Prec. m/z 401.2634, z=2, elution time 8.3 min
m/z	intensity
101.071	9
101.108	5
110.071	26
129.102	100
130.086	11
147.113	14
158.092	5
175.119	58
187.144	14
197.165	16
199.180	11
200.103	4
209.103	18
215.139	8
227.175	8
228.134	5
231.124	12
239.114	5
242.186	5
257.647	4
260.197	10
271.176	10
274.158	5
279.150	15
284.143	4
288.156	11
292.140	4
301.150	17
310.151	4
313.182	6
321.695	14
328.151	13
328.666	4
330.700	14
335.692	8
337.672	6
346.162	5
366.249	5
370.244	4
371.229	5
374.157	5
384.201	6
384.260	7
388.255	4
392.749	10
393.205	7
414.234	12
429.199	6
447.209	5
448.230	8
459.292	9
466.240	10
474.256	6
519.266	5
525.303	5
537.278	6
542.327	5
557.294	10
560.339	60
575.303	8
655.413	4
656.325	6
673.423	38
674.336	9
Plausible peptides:
#1 KITAQIK: 90%
#2 KLTAQLK: 10%
Formula: C36H68N10O10 | Theoretical neutral mass: 800.5120 Da | Share of listed intensity explained: 43% | Bonds covered: 6 of 6 | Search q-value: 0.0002 | Stretches of unproven order: none
Peak labels under the best match: y1-H2O at 129.10, y5 at 560.34, y6 at 673.42, internal TAQ at 301.15, y1 at 147.11, internal ITAQ at 414.23, y1-NH3 at 130.09, y2 at 260.20, parent-NH3^2 at 392.75, Imm-Q at 101.07, y4 at 459.29, b5 at 542.33, y3-NH3 at 371.23, b5-NH3 at 525.30, b2 at 242.19, a1 at 101.11, y3 at 388.26, b6 at 655.41, y3-H2O at 370.24

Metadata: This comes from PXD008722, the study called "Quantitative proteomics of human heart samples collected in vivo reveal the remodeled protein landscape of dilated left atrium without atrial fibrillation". The sample material stems from Homo sapiens. Recorded for this sample: material: right atrium biopsy; clinical group: mitral valve regurgitation; fraction: 3. Digested with trypsin. Fragmentation: HCD; instrument: Q Exactive.